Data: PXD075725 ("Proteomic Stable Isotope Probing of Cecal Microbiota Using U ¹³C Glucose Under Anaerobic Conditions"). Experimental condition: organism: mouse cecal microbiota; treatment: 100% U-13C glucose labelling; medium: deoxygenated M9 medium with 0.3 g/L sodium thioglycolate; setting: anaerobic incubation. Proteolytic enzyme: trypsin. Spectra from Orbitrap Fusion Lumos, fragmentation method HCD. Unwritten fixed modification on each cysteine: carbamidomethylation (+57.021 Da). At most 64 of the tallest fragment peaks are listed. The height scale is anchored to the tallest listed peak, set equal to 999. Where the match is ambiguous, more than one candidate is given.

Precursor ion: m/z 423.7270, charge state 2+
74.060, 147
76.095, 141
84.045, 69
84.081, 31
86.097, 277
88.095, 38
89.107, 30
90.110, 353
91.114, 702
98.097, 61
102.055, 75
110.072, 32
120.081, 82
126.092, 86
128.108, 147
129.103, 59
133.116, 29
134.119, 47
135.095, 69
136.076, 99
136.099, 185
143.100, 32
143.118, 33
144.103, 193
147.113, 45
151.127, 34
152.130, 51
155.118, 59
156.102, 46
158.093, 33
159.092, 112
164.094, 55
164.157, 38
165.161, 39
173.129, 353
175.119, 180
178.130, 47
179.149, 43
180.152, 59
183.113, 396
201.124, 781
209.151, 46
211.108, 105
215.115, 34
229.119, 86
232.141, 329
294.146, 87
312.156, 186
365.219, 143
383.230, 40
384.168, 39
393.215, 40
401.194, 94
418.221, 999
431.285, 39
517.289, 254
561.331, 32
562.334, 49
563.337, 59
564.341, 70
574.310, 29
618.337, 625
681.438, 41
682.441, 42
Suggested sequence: EVTVWGR
Confidence in the match: 0.98
Modified residues: none
Formula: C38H59N11O11
Precursor error: -0.1 ppm
Explained intensity: 46%
Cleavages seen: 5 of 6
Measured neutral mass: 845.439 Da
Peak assignments: 74.060 T immonium | 84.045 E-H2O immonium | 102.055 a1 | 158.093 y1-NH3 | 159.092 W immonium | 175.119 y1 | 201.124 a2 | 211.108 b2-H2O | 215.115 y2-NH3 | 229.119 b2 | 232.141 y2 | 312.156 b3-H2O | 401.194 y3-NH3 | 418.221 y3 | 517.289 y4 | 618.337 y5